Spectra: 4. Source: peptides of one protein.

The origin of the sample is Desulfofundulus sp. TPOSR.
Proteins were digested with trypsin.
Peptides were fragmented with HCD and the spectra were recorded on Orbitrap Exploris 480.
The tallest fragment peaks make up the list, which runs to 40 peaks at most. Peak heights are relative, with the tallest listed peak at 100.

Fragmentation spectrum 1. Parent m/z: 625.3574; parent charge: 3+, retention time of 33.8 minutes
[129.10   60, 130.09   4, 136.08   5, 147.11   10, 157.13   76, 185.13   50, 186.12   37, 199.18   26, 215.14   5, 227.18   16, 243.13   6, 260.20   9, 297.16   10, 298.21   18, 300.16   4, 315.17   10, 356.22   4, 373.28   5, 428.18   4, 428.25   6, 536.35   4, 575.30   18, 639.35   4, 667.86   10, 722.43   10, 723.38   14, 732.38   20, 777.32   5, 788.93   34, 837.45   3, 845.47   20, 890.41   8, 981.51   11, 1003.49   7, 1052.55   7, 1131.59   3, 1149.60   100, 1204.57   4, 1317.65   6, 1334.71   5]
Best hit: AIILEGKPAGSDWYLLK 0.99
Peak identities: 1149.60: y10; 157.13: a2; 129.10: y1-H2O; 185.13: b2; 186.12: GK internal; 788.93: y14++; 199.18: II-CO internal; 845.47: y15++; 732.38: y13++; 575.30: y10++; 298.21: b3; 227.18: II internal; 723.38: y13-H2O++; 981.51: y8; 297.16: EGK-H2O internal; 722.43: y5; 315.17: EGK internal; 147.11: y1; 667.86: y12++; 260.20: y2; 1052.55: y9; 243.13: LE internal; 428.25: LEGK internal; 373.28: y3; 1334.71: y12; 136.08: imm(Y); 215.14: LE-CO internal; 639.35: y11++; 300.16: LEG internal; 130.09: y1-NH3; 536.35: y4; 356.22: ILE internal; 428.18: PAGSD internal; 837.45: y6; 1131.59: y10-H2O

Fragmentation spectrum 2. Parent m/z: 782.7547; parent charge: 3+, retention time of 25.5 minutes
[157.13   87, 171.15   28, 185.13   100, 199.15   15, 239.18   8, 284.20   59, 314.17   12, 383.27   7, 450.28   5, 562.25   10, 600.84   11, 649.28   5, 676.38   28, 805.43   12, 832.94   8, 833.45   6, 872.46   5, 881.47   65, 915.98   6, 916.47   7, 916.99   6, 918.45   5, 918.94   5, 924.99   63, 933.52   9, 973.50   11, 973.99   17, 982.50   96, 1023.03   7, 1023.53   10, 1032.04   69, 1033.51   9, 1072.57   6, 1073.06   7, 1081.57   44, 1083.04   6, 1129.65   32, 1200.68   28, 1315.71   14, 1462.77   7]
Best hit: AIVVDSPTTFDAPVKEPERFK 0.99
Peak identities: 185.13: b2; 982.50: y17++; 157.13: a2; 1032.04: y18++; 881.47: y15++; 924.99: y16++; 284.20: b3; 1081.57: y19++; 1129.65: y9; 171.15: VV-CO internal; 676.38: y5; 1200.68: y10; 973.99: y17-NH3++; 199.15: VV internal; 1315.71: y11; 314.17: VVD internal; 805.43: y6; 973.50: y17-H2O++; 600.84: y10++; 1023.53: y18-NH3++; 562.25: PTTFD internal; 933.52: y7; 832.94: y14++; 916.47: y16-NH3++; 1073.06: y19-NH3++; 383.27: b4; 1023.03: y18-H2O++; 1462.77: y12; 1072.57: y19-H2O++; 915.98: y16-H2O++; 872.46: y15-H2O++; 450.28: y3

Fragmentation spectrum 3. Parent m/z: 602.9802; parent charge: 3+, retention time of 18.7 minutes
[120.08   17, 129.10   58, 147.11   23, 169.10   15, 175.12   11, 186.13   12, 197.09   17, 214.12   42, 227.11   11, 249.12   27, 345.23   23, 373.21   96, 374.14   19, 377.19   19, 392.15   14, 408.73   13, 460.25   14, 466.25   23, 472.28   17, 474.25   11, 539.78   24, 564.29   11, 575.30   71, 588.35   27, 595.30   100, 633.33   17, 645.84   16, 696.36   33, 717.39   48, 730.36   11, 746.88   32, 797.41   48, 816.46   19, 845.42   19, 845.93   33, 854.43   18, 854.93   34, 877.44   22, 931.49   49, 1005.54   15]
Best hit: VNTTTGEVKFEEVPEK 0.99
Peak identities: 595.30: b11-NH3++; 373.21: y3; 129.10: y1-H2O; 797.41: y14++; 214.12: b2; 854.93: y15++ 13C; 845.93: y15-H2O++ 13C; 696.36: y12++; 746.88: y13++; 147.11: y1; 877.44: y7; 845.42: y15-H2O++; 854.43: y15++; 472.28: y4; 197.09: b2-NH3; 120.08: imm(F); 645.84: y11++; 1005.54: y8; 186.13: a2; 227.11: PE internal

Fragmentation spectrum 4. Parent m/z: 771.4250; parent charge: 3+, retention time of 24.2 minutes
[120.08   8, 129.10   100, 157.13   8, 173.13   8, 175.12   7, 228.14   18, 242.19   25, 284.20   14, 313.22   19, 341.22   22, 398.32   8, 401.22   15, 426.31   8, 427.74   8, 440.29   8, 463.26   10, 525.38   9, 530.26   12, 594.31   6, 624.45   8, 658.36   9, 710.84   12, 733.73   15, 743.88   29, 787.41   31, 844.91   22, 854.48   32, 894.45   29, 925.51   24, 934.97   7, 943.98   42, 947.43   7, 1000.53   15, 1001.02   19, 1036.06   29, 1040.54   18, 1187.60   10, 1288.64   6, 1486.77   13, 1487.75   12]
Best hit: IKAIVVDSPTTFDAPVKEPER 0.99
Peak identities: 943.98: y17++; 854.48: y7; 787.41: y14++; 894.45: y16++; 1036.06: y19++; 743.88: y13++; 242.19: b2; 925.51: y8; 844.91: y15++; 313.22: b3; 1040.54: y9; 1000.53: y18++; 733.73: y20+++; 401.22: y3; 284.20: AIV internal; 1486.77: y13; 530.26: y4; 1187.60: y10; 463.26: y8++; 658.36: y5; 525.38: b5; 427.74: y7++; 426.31: b4; 624.45: b6; 120.08: imm(F); 398.32: a4; 175.12: y1; 934.97: y17-H2O++; 1288.64: y11; 594.31: y10++

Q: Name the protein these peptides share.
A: Aldehyde:ferredoxin oxidoreductase (SAMN02745219_01163, A0A1M6EA57, Desulfofundulus thermosubterraneus).

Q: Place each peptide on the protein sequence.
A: VNTTTGEVKFEEVPEK (8-23), AIILEGKPAGSDWYLLK (104-120), IKAIVVDSPTTFDAPVKEPER (199-219), AIVVDSPTTFDAPVKEPERFK (201-221).

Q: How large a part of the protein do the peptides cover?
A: The peptides include 56 of the 576 residues of the protein (10%).